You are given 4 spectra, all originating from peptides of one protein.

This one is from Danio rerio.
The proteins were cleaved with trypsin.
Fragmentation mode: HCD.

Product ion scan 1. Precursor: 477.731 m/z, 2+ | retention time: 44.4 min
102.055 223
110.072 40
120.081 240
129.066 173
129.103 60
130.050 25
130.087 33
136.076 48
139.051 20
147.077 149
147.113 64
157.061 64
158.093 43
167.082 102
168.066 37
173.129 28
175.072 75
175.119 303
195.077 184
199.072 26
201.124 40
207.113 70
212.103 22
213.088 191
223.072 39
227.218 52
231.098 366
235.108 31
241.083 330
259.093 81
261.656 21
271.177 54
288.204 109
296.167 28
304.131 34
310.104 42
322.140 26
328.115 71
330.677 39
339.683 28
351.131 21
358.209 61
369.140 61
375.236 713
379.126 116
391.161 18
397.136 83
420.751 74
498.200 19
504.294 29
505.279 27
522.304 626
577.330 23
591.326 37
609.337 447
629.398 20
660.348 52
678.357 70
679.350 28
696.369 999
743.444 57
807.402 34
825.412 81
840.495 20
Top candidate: EESSFSLR (99%)
Peaks accounted for:
102.055 223 a1
110.072 40 ?
120.081 240 immonium F
129.066 173 ?
129.103 60 ?
130.050 25 ?
130.087 33 ?
136.076 48 ?
139.051 20 ?
147.077 149 internal SS-CO
147.113 64 ?
157.061 64 internal SS-H2O
158.093 43 y1-NH3
167.082 102 ?
168.066 37 ?
173.129 28 internal SL-CO
175.072 75 internal SS
175.119 303 y1
195.077 184 ?
199.072 26 ?
201.124 40 internal SL
207.113 70 internal SF-CO
212.103 22 ?
213.088 191 ?
223.072 39 ?
227.218 52 ?
231.098 366 a2
235.108 31 internal SF
241.083 330 b2-H2O
259.093 81 b2
261.656 21 y4^2+
271.177 54 y2-NH3
288.204 109 y2
296.167 28 y5-H2O^2+
304.131 34 internal SSF-H2O
310.104 42 ?
322.140 26 internal SSF
328.115 71 b3-H2O
330.677 39 ?
339.683 28 y6-H2O^2+
351.131 21 ?
358.209 61 y3-NH3
369.140 61 ?
375.236 713 y3
379.126 116 ?
391.161 18 ?
397.136 83 ?
420.751 74 ?
498.200 19 ?
504.294 29 y4-H2O
505.279 27 y4-NH3
522.304 626 y4
577.330 23 ?
591.326 37 y5-H2O
609.337 447 y5
629.398 20 ?
660.348 52 ?
678.357 70 y6-H2O
679.350 28 ?
696.369 999 y6
743.444 57 ?
807.402 34 y7-H2O
825.412 81 y7
840.495 20 ?

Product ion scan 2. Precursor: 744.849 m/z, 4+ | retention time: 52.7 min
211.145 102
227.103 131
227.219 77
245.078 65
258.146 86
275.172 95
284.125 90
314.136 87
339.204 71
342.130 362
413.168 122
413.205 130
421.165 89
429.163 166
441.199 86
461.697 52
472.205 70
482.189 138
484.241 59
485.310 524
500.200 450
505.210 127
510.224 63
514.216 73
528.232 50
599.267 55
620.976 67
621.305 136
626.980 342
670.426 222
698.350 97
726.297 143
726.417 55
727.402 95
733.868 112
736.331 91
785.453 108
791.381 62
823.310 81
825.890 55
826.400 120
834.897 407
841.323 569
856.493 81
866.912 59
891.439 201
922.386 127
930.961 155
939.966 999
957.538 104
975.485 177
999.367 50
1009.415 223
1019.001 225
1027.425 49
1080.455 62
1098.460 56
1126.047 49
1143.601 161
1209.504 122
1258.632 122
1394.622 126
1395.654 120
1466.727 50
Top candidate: SPEDAPEDVSAPLSDAHDGETADGKPLQK (98%)
Peaks accounted for:
211.145 102 internal PL
227.103 131 internal PE
227.219 77 ?
245.078 65 internal ED
258.146 86 y2-NH3
275.172 95 y2
284.125 90 internal DAP
314.136 87 b3
339.204 71 internal PLQ
342.130 362 internal PED
413.168 122 internal PEDA
413.205 130 internal PLSD
421.165 89 ?
429.163 166 b4
441.199 86 internal PEDV
461.697 52 ?
472.205 70 a5
482.189 138 b5-H2O
484.241 59 internal PLSDA
485.310 524 y4
500.200 450 b5
505.210 127 ?
510.224 63 internal PEDAP
514.216 73 ?
528.232 50 internal PEDVS
599.267 55 internal PEDVSA
620.976 67 ?
621.305 136 y12-NH3^2+
626.980 342 y18^3+
670.426 222 y6
698.350 97 y13^2+
726.297 143 b7
726.417 55 ?
727.402 95 ?
733.868 112 y14^2+
736.331 91 ?
785.453 108 y7
791.381 62 y15^2+
823.310 81 b8-H2O
825.890 55 y16-H2O^2+
826.400 120 y24^3+
834.897 407 y16^2+
841.323 569 b8
856.493 81 y8
866.912 59 ?
891.439 201 y17^2+
922.386 127 b9-H2O
930.961 155 y18-H2O^2+
939.966 999 y18^2+
957.538 104 y9
975.485 177 y19^2+
999.367 50 ?
1009.415 223 b10-H2O
1019.001 225 y20^2+
1027.425 49 b10
1080.455 62 b11-H2O
1098.460 56 b11
1126.047 49 y22^2+
1143.601 161 y11
1209.504 122 ?
1258.632 122 y12
1394.622 126 ?
1395.654 120 ?
1466.727 50 y14

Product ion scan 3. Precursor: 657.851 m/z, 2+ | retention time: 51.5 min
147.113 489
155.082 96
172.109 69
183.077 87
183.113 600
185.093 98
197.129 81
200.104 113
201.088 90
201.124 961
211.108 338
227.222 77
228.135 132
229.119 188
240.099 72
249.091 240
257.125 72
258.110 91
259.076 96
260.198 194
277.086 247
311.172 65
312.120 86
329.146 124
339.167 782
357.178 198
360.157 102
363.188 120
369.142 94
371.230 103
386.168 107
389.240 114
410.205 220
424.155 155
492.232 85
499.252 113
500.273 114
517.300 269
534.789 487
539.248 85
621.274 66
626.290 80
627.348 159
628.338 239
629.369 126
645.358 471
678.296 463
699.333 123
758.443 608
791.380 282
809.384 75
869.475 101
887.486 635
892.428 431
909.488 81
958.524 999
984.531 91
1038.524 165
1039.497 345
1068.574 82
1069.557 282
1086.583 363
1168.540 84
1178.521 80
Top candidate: EVQAEIQQEIK (99%)
Peaks accounted for:
147.113 489 y1
155.082 96 ?
172.109 69 internal QA-CO
183.077 87 internal AE-H2O
183.113 600 ?
185.093 98 ?
197.129 81 ?
200.104 113 internal QA
201.088 90 internal AE
201.124 961 a2
211.108 338 b2-H2O
227.222 77 ?
228.135 132 internal VQ
229.119 188 b2
240.099 72 internal QE-H2O
249.091 240 ?
257.125 72 internal QQ
258.110 91 internal QE
259.076 96 ?
260.198 194 y2
277.086 247 ?
311.172 65 ?
312.120 86 ?
329.146 124 internal QAE
339.167 782 b3-H2O
357.178 198 b3
360.157 102 ?
363.188 120 ?
369.142 94 ?
371.230 103 y3-H2O
386.168 107 internal QQE
389.240 114 y3
410.205 220 b4-H2O
424.155 155 ?
492.232 85 ?
499.252 113 internal EIQQ
500.273 114 y4-NH3
517.300 269 y4
534.789 487 y9-H2O^2+
539.248 85 b5-H2O
621.274 66 ?
626.290 80 ?
627.348 159 y5-H2O
628.338 239 y5-NH3
629.369 126 ?
645.358 471 y5
678.296 463 ?
699.333 123 ?
758.443 608 y6
791.380 282 ?
809.384 75 ?
869.475 101 y7-H2O
887.486 635 y7
892.428 431 ?
909.488 81 ?
958.524 999 y8
984.531 91 ?
1038.524 165 ?
1039.497 345 ?
1068.574 82 y9-H2O
1069.557 282 y9-NH3
1086.583 363 y9
1168.540 84 ?
1178.521 80 ?

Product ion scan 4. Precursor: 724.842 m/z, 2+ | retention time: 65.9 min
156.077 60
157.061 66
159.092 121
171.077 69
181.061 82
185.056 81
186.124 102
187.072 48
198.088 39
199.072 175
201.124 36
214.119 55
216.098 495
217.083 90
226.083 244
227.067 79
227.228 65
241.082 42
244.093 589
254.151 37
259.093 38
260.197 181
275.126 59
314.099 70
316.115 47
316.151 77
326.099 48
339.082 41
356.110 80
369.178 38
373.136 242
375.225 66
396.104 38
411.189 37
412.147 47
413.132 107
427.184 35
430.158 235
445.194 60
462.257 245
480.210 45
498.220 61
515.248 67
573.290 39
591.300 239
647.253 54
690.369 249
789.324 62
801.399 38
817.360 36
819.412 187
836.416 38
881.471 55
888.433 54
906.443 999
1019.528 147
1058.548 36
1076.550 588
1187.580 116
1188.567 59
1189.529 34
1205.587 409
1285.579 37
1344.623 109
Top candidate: NEEGISEVESDLK (99%)
Peaks accounted for:
156.077 60 ?
157.061 66 ?
159.092 121 ?
171.077 69 ?
181.061 82 ?
185.056 81 ?
186.124 102 ?
187.072 48 internal EG
198.088 39 ?
199.072 175 internal SE-H2O
201.124 36 internal IS
214.119 55 ?
216.098 495 a2
217.083 90 internal SE
226.083 244 b2-H2O
227.067 79 b2-NH3
227.228 65 ?
241.082 42 internal EE-H2O
244.093 589 b2
254.151 37 ?
259.093 38 internal EE
260.197 181 y2
275.126 59 ?
314.099 70 ?
316.115 47 internal EEG
316.151 77 internal SEV
326.099 48 ?
339.082 41 ?
356.110 80 b3-NH3
369.178 38 ?
373.136 242 b3
375.225 66 y3
396.104 38 ?
411.189 37 ?
412.147 47 b4-H2O
413.132 107 b4-NH3
427.184 35 ?
430.158 235 b4
445.194 60 internal SEVE
462.257 245 y4
480.210 45 ?
498.220 61 ?
515.248 67 ?
573.290 39 y5-H2O
591.300 239 y5
647.253 54 ?
690.369 249 y6
789.324 62 ?
801.399 38 y7-H2O
817.360 36 ?
819.412 187 y7
836.416 38 ?
881.471 55 ?
888.433 54 y8-H2O
906.443 999 y8
1019.528 147 y9
1058.548 36 y10-H2O
1076.550 588 y10
1187.580 116 y11-H2O
1188.567 59 y11-NH3
1189.529 34 ?
1205.587 409 y11
1285.579 37 ?
1344.623 109 ?

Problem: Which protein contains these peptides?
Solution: A kinase (PRKA) anchor protein 12b (akap12b, A0A0R4IC31).